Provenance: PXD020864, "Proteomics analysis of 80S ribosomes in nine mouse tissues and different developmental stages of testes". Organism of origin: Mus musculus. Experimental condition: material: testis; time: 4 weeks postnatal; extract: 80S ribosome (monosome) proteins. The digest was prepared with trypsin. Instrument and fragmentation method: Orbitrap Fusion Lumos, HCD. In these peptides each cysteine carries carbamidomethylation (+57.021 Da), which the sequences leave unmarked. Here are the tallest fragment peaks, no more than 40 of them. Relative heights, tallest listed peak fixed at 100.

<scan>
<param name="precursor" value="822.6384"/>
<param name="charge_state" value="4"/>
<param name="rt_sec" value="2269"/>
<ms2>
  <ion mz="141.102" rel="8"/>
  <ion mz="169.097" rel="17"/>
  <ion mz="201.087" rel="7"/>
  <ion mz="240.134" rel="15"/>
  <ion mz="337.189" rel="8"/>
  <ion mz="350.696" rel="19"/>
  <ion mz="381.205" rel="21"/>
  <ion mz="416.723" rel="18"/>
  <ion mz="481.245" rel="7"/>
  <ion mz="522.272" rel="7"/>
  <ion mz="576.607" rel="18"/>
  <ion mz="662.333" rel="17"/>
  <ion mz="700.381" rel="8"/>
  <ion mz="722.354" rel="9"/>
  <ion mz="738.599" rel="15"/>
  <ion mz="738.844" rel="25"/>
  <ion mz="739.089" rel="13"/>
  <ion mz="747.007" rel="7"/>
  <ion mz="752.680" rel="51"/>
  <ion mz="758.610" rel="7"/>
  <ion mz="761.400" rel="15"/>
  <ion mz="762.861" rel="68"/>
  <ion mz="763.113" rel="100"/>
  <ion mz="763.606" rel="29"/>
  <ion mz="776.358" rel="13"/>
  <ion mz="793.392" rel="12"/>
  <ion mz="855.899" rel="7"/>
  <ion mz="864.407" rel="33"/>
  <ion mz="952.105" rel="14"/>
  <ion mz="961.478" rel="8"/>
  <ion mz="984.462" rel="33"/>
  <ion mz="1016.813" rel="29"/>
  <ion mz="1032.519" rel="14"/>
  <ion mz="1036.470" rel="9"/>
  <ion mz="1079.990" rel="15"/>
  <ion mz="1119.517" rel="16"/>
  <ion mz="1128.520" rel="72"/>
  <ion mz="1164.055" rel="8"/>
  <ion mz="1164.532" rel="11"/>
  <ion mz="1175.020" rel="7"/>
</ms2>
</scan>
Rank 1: PAAPPPMVAEAPSGGTEPGSEGERAEDSGQRPR 0.90
Elemental formula: C135H215N43O51S; Calculated monoisotopic mass: 3286.5273 Da; Precursor mass error: -0.8 ppm; Bonds covered: 12 of 32; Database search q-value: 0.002; Protein match: Y-box-binding protein 2 (Ybx2, Q9Z2C8); Residues the ladder does not order: P1-A2, P6-M7, A9-E10, G14-E17, P18-D27, S28-R33
Identified fragments:
763.113 y30⁴⁺ 13C
1128.520 y22²⁺
762.861 y30⁴⁺
752.680 y22³⁺
984.462 y29³⁺
864.407 y16²⁺
1016.813 y30³⁺
350.696 y6²⁺
576.607 y16³⁺
662.333 b7
169.097 b2
1119.517 y22-H2O²⁺
240.134 b3
1079.990 y21²⁺
761.400 b8
952.105 y28³⁺
1032.519 b11
776.358 y23³⁺
1036.470 y20²⁺
961.478 b10
700.381 y6
337.189 b4
141.102 a2
201.087 int(AE)
855.899 y16-NH3²⁺
522.272 int(PPPMV)